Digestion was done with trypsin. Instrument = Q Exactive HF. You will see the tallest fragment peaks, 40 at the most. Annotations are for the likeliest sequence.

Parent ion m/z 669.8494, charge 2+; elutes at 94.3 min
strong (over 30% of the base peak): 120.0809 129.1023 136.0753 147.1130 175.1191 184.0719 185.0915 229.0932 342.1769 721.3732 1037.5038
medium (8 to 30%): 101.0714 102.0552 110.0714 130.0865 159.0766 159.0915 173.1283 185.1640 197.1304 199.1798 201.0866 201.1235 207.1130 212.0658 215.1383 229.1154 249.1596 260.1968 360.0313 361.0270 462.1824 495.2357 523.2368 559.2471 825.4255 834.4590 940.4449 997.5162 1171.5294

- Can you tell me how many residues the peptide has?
  Residue count: 11.

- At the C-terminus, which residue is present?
  K, that is, lysine.

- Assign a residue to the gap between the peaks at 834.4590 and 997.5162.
  A gap of 163.0572 fits tyrosine (Y), residue mass 163.0633.

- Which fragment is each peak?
  y1-H2O (129.1023); y1-NH3 (130.0865); imm. Y (136.0753); y1 (147.1130); b2-NH3 (212.0658); b2 (229.0932); y2 (260.1968); b3 (342.1769); int. LGC[Carbamidomethyl]M (462.1824); y6 (721.3732); y7 (834.4590); y8 (997.5162)

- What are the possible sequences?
  NNLYLGC[Carbamidomethyl]MIIK [99%]

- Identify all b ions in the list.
  b2 and b3.

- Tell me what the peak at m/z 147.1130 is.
  The ion observed at m/z 147.1130 is y1. It represents the last residue (K), charge 1+.

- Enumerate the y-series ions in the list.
  y1, y2, y6, y7 and y8.